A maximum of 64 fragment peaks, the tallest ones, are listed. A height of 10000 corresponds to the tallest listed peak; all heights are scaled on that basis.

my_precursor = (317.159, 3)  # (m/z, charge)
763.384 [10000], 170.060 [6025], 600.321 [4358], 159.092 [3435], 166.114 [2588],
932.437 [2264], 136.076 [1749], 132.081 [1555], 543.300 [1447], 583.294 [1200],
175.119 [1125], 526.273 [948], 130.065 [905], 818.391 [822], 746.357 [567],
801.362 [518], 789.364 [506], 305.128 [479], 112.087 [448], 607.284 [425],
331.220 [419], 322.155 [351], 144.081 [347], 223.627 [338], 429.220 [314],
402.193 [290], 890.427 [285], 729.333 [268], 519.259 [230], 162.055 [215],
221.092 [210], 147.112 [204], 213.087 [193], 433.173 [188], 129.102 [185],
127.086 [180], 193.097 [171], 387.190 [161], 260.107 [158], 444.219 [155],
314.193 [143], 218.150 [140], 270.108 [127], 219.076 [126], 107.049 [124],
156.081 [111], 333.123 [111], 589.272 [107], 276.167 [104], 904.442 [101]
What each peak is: 175.119 -> y1 +R, 331.220 -> y2 +R, 166.114 -> y2++, 223.627 -> y3++ +D, 543.300 -> y4 +P, 600.321 -> y5 +G, 763.384 -> y6 +Y, 314.193 -> y2-NH3, 429.220 -> y3-NH3, 526.273 -> y4-NH3, 583.294 -> y5-NH3, 746.357 -> y6-NH3, 322.155 -> a2, 193.097 -> int(YG-CO), 213.087 -> int(PD), 221.092 -> int(YG), 270.108 -> int(GPD), 433.173 -> int(YGPD), 112.087 -> imm. R-NH3, 136.076 -> imm. Y, 159.092 -> imm. W
Best hit: WYGPDRR
Chance of being right: 99%
Mods: none; Elemental formula: C43H60N14O11; Theoretical neutral mass: 948.4566 Da; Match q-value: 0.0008; Measured neutral mass: 948.455 Da

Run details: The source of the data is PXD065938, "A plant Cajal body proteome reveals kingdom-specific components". The sample derives from Nicotiana benthamiana. Recorded for this sample: material: leaf nuclear fractions and isolated Cajal bodies; extract: fluorescence-activated sorted nuclei and particles, crosslink reversed; method: label-free, Orbitrap Exploris 480, top20 HCD; pooled peak list. Proteins were digested with trypsin. The software merged each recognised isotope cluster into one peak at charge 1.